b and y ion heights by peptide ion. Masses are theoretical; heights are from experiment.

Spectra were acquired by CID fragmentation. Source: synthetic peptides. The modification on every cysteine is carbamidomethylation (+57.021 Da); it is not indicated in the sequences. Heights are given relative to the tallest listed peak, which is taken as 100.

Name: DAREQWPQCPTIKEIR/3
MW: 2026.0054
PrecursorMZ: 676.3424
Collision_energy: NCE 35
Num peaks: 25
288.2030 47 y2
417.2456 6 y3
428.7662 24 y7++
442.2065 12 b7++
472.2150 12 b4
506.2358 12 b8++
508.7815 12 y8++
545.3406 29 y4
572.8108 12 y9++
586.2511 29 b9++
600.2736 24 b5
621.3372 65 y10++
634.7775 24 b10++
658.4246 76 y5
714.3768 12 y11++
759.4723 12 y6
786.3529 76 b6
805.8908 12 b13++
842.9274 6 y13++
856.5251 100 y7
870.4121 88 b14++
926.9542 6 b15++
1011.4643 24 b8
1016.5557 24 y8
1171.4949 12 b9

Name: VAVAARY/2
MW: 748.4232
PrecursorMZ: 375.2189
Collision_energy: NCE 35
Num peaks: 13
171.1128 42 b2
182.0812 4 y1
270.1812 18 b3
284.6819 2 b6++
290.1661 27 y5++
338.1823 2 y2
341.2183 10 b4
409.2194 20 y3
412.2554 1 b5
480.2565 50 y4
568.3566 6 b6
579.3250 100 y5
650.3621 8 y6

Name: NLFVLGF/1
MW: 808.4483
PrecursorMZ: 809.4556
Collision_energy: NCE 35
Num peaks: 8
336.1918 2 y3
375.2027 38 b3
435.2602 10 y4
474.2711 68 b4
582.3286 14 y5
587.3552 89 b5
644.3766 100 b6
695.4127 3 y6

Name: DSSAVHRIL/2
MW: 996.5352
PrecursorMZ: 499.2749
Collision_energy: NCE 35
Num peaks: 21
203.0663 4 b2
245.1860 6 y2
269.6766 7 y4++
290.0983 3 b3
299.1350 1 b6++
319.2108 10 y5++
354.7294 16 y6++
361.1354 16 b4
377.1855 39 b7++
398.2454 48 y7++
401.2871 36 y3
433.7276 69 b8++
441.7614 74 y8++
460.2038 15 b5
538.3460 100 y4
597.2627 16 b6
637.4144 41 y5
708.4515 18 y6
753.3638 16 b7
795.4835 9 y7
866.4479 2 b8

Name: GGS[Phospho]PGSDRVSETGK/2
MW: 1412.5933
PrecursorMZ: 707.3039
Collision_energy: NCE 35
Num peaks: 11
305.1819 4 y3
521.2566 2 y5
566.7833 100 y11++
620.3250 1 y6
650.2825 5 y12++
776.4261 4 y7
891.4531 2 y8
893.3513 1 b9
978.4850 1 y9
1109.4259 2 b11
1132.5593 1 y11

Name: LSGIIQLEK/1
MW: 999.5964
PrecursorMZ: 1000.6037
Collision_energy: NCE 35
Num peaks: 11
371.2289 42 b4
389.2395 20 y3
484.3130 46 b5
517.2980 72 y4
612.3715 100 b6
630.3821 85 y5
725.4556 79 b7
743.4662 17 y6
800.4876 80 y7
854.4982 91 b8
887.5197 35 y8

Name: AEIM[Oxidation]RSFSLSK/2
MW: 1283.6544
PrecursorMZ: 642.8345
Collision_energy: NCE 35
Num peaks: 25
201.0870 4 b2
234.1448 33 y2
314.1711 3 b3
347.2289 11 y3
412.7349 3 y7++
426.2076 2 b7++
434.2609 19 y4
461.2065 5 b4
469.7237 4 b8++
486.2526 5 y8++
526.2657 3 b9++
542.7946 100 y9++
569.7817 9 b10++
581.3293 9 y5
607.3159 6 y10++
617.3076 7 b5
668.3614 9 y6
704.3396 8 b6
824.4625 8 y7
851.4080 25 b7
938.4400 21 b8
971.4979 10 y8
1051.5240 70 b9
1084.5819 3 y9
1138.5562 41 b10

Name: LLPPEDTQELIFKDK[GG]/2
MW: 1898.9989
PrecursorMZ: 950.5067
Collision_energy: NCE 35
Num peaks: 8
504.2776 1 y3
618.3351 3 y9++
651.3461 2 y4
764.4301 1 y5
837.4227 100 y13++
1023.4993 1 b9
1235.6631 1 y9
1249.6675 1 b11